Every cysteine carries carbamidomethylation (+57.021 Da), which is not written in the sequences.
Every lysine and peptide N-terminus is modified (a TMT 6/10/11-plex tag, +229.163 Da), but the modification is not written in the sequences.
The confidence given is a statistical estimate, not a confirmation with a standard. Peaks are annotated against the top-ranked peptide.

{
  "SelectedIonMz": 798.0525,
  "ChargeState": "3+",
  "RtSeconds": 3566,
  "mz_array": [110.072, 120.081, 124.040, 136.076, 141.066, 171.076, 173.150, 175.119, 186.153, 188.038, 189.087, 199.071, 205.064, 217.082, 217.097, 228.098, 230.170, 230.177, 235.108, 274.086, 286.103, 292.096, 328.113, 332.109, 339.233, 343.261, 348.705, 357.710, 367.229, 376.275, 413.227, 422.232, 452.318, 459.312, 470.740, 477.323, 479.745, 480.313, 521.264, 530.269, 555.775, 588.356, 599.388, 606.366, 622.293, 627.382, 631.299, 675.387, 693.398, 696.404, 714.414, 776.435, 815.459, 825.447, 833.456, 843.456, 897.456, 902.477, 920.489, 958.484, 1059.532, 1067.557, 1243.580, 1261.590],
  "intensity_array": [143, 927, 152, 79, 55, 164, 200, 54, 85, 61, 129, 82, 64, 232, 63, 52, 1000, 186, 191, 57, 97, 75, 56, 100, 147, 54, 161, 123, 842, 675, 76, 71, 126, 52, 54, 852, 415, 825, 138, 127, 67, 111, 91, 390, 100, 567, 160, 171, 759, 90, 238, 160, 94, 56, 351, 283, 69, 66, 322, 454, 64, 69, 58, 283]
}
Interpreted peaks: imm(H) (110.072), imm(F) (120.081), internal-TS-H2O (171.076), internal-TS (189.087), internal-SE-H2O (199.071), internal-GM[Oxidation] (205.064), internal-SE (217.082), internal-FS-H2O (217.097), cleaved tag (230.170), internal-FS (235.108), internal-SGM[Oxidation]-H2O (274.086), internal-SGM[Oxidation] (292.096), internal-SED (332.109), a1 (339.233), b4-H2O^2+ (348.705), b4^2+ (357.710), b1 (367.229), y1 (376.275), b5-H2O^2+ (413.227), b5^2+ (422.232), a2 (452.318), y2-H2O (459.312), b6-H2O^2+ (470.740), y2 (477.323), b6^2+ (479.745), b2 (480.313), b7-H2O^2+ (521.264), b7^2+ (530.269), y3-H2O (588.356), a3 (599.388), y3 (606.366), b9-H2O^2+ (622.293), b3 (627.382), b9^2+ (631.299), y4-H2O (675.387), y4 (693.398), b4-H2O (696.404), b4 (714.414), y5-CH4SO (776.435), a5 (815.459), b5-H2O (825.447), y6-CH4SO (833.456), b5 (843.456), y6 (897.456), y7-CH4SO (920.489), b6 (958.484), b7 (1059.532), y8-CH4SO (1067.557), b9-H2O (1243.580), b9 (1261.590)
Top candidate: HIFSEDTSDFSGM[Oxidation]SETK, probability 99%
Precursor mass error: +2.1 ppm | Taxon: Homo sapiens | Residues the ladder does not order: S8-D9, F10-S11, G12-M13

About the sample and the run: Material from Homo sapiens was analysed. Sample details: run type: fraction series; material: cells; fraction: 3. Proteins were cut into peptides with trypsin. Setup: Q Exactive HF, HCD.